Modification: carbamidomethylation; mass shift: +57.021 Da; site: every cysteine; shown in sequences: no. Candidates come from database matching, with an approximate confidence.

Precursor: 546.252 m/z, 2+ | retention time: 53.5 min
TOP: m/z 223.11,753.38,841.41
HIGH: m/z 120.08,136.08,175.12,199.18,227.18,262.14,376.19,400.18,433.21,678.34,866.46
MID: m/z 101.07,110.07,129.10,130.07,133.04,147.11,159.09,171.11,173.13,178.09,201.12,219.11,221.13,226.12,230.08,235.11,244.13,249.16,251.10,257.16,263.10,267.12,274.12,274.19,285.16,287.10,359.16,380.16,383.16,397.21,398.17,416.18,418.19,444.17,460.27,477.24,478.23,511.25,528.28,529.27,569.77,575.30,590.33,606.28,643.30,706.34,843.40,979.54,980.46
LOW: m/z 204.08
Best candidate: SYYMSWVR (almost certain, 98%)
PTMs: none | Elemental formula: C51H70N12O13S | Calculated mass: 1090.4906 Da | Bond coverage: 5 of 7 | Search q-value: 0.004 | Termini: one end was not made by the enzyme
Annotation:
| m/z | ion |
|---|---|
| 223.11 | a2 |
| 841.41 | y6 |
| 136.08 | imm(Y) |
| 678.34 | y5 |
| 175.12 | y1 |
| 251.10 | b2 |
| 460.27 | y3 |
| 159.09 | imm(W) |
| 257.16 | y2-17 |
| 274.19 | y2 |

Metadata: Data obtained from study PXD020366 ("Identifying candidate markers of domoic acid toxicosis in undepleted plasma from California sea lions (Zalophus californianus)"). The sample was sourced from Zalophus californianus. Experimental condition: material: plasma, undepleted. Cleaved with trypsin. MS/MS acquired on Orbitrap Fusion Lumos.